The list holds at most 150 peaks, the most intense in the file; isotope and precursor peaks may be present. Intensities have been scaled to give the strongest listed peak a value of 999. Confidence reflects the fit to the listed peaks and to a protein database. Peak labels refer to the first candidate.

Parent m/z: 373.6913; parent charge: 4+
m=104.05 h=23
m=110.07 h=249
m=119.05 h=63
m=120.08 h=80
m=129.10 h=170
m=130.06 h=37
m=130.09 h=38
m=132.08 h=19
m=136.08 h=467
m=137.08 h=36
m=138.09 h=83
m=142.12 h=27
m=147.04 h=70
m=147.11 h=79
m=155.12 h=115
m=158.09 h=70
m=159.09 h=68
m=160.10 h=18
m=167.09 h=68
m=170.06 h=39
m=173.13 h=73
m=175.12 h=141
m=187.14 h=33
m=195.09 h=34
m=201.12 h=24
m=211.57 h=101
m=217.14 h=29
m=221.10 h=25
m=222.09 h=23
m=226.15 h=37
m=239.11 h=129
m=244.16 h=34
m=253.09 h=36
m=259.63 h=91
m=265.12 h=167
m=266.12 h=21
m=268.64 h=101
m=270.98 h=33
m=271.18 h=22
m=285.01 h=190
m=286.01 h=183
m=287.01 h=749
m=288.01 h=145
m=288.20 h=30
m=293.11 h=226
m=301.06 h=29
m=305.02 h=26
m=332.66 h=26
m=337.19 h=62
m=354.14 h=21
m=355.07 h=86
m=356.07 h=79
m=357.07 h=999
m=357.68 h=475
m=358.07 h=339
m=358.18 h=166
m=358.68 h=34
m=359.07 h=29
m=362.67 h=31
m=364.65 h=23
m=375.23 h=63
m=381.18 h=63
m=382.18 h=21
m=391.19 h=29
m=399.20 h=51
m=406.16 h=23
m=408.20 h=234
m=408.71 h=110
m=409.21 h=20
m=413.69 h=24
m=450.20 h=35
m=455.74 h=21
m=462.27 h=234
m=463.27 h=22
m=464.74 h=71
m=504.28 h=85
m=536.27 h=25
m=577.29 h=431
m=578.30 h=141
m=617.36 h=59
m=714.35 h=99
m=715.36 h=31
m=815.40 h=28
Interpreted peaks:
- 175.12: y1 +R
- 288.20: y2 +I
- 462.27: y4 +SS
- 577.29: y5 +D
- 714.35: y6 +H
- 357.68: y6++
- 815.40: y7 +T
- 408.20: y7++
- 464.74: y8++ +L
- 293.11: b2 +YE
- 158.09: y1-NH3
- 271.18: y2-NH3
- 399.20: y7-H2O++
- 455.74: y8-H2O++
- 265.12: a2
- 354.14: int. THD
- 110.07: immonium H
- 136.08: immonium Y
- 137.08: immonium Y isotope
- 266.12: a2 isotope
- 358.18: y6++ isotope
- 358.68: y6++ 2nd isotope
- 408.71: y7++ isotope
- 409.21: y7++ 2nd isotope
- 463.27: y4 isotope
- 578.30: y5 isotope
- 715.36: y6 isotope
Best candidate: YEASILTHDSSIR - 99%
Mass error: -0.3 ppm; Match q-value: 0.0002; Protein match: Fibrinogen gamma chain (FGG, P02679); Protein positions: 122-134; Protein's organism: Homo sapiens; Neutral mass: 1490.736 Da; Order taken from the database: Y1-E2, A3-I5

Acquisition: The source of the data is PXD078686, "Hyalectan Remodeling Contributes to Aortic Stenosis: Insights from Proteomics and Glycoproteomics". Origin (species): Homo sapiens. Human aortic valve leaflets from heart transplant donors (controls) and from patients with calcific aortic valve disease, the latter split into noncalcified and calcified regions, were profiled by extracellular matrix proteomics to study hyalectan remodelling. This dataset holds the guanidine hydrochloride (core matrisome) extracts. Experimental condition: material: aortic valve leaflet; extract: 4 M guanidine hydrochloride extract (core matrisome), deglycosylated. Cleaved with trypsin. Peptides were fragmented with HCD and the spectra were recorded on Q Exactive HF.